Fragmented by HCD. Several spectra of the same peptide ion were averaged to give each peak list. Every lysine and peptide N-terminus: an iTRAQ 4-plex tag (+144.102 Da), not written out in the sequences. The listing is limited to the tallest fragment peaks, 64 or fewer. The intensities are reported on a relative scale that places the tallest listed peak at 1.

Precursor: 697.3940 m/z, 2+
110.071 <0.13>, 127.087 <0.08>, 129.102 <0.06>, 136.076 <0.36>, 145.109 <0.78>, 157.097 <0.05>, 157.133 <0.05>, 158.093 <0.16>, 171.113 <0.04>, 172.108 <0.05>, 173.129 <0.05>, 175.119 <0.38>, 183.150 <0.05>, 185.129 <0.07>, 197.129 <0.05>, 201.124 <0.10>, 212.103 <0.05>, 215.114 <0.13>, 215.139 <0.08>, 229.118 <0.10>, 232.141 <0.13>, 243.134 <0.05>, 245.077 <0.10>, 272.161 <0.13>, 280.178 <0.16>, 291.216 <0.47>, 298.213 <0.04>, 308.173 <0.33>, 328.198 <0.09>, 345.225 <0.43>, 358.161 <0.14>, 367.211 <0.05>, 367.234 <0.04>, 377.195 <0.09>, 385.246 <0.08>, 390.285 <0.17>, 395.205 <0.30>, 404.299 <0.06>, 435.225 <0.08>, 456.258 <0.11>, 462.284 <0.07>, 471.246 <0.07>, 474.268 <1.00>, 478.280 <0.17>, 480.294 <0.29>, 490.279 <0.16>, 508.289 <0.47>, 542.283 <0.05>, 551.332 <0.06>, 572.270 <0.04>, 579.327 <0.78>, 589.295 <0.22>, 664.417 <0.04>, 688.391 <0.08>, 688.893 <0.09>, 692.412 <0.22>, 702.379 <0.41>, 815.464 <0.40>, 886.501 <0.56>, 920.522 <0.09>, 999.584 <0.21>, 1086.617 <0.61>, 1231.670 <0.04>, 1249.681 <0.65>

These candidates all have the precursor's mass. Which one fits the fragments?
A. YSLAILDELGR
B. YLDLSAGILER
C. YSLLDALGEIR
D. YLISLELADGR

Answer: A (YSLAILDELGR). Matched ions (b and y): 16 for A, 3 for B, 9 for C and 4 for D.

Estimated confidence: 99%
Matched peaks:
136.076	imm(Y)
145.109	cleaved tag
157.133	int(LA-CO)
158.093	y1-NH3
171.113	int(LG)
173.129	int(SL-CO)
175.119	y1
185.129	int(LA)
201.124	int(SL)
215.114	y2-NH3
215.139	int(EL-CO)
229.118	int(LD)
232.141	y2
243.134	int(EL)
245.077	int(DE)
272.161	int(SLA)
280.178	a1
298.213	int(LAI)
308.173	b1
328.198	y3-NH3
345.225	y3
358.161	int(LDE)
367.211	a2
377.195	b2-H2O
385.246	int(SLAI)
395.205	b2
456.258	y4-H2O
471.246	int(ILDE)
474.268	y4
480.294	a3
490.279	b3-H2O
508.289	b3
551.332	a4
572.270	y5-NH3
579.327	b4
589.295	y5
664.417	a5
688.391	precursor-H2O++
688.893	precursor-H2O++ M+1
692.412	b5
702.379	y6
815.464	y7
886.501	y8
920.522	b7
999.584	y9
1086.617	y10